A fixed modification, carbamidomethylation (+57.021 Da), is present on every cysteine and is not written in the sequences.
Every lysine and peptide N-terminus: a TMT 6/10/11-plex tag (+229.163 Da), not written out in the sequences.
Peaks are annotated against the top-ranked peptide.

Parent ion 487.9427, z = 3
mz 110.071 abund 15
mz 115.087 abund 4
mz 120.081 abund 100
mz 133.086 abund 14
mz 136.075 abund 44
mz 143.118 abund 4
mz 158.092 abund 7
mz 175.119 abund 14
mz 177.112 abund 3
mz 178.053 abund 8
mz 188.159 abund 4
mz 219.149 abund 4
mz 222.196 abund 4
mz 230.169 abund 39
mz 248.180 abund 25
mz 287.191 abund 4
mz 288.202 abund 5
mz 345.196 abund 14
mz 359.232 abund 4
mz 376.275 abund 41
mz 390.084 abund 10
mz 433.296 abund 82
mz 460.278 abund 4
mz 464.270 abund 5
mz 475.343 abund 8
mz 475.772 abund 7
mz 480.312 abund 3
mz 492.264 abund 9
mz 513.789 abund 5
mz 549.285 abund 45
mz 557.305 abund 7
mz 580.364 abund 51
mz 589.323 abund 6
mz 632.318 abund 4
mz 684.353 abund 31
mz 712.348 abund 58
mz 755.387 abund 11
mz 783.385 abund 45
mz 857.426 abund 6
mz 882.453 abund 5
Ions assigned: y1 (376.275), y2 (433.296), y3 (580.364), b1 (345.196), b2 (492.264), b3 (549.285), b4 (712.348), b5 (783.385), b6 (882.453), a2 (464.270), a4 (684.353), a5 (755.387), imm. F (120.081), imm. Y (136.075), tag ion (230.169)
Candidates:
1. DFGYAVFGK (confident)
Modified residues: only the fixed ones | Chemical formula: C65[13C]8H106N12[15N]2O17 | Precursor mass error: -0.5 ppm | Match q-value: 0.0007 | Precursor neutral mass: 1460.806 Da | Residues whose order the peaks leave open: none

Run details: Protease: trypsin.